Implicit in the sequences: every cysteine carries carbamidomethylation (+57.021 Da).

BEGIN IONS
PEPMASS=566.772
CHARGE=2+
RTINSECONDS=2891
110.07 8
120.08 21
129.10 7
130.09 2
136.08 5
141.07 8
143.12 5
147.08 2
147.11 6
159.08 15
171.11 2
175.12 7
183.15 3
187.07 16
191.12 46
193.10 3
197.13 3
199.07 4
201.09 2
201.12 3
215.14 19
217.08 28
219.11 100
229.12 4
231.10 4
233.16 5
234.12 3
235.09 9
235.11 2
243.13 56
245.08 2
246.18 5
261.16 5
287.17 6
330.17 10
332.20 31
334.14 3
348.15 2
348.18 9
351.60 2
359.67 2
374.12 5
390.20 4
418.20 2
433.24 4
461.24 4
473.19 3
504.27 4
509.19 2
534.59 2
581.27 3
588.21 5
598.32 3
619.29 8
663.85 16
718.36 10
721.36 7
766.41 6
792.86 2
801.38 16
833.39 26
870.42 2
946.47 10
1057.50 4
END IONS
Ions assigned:
| m/z | ion |
|---|---|
| 147.11 | y1+ |
| 246.18 | y2+ |
| 504.27 | y4+ |
| 619.29 | y5+ |
| 718.36 | y6+ |
| 833.39 | y7+ |
| 946.47 | y8+ |
| 187.07 | b2+ |
| 129.10 | y1-H2O+ |
| 130.09 | y1-NH3+ |
| 1057.50 | y9-H2O+ |
| 159.08 | a2+ |
Proposed sequence: GEIDVDEEVK
Est. probability: 0.99
Alternative assignments: none close
Theoretical neutral mass: 1131.5295 Da
Species: Bos taurus
Measured neutral mass: 1131.529 Da
Termini: one end was not made by the enzyme
Order taken from the database: G1-E2

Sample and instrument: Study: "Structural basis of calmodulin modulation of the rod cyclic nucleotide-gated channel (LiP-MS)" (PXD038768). The sample originates from Bos taurus. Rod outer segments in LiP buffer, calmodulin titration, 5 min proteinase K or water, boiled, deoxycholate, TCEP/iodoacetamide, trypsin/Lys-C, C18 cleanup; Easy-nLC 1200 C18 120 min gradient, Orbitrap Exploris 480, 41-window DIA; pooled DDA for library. Recorded for this sample: material: rod outer segment membranes. Protease: trypsin. Instrument: Orbitrap Exploris 480, HCD.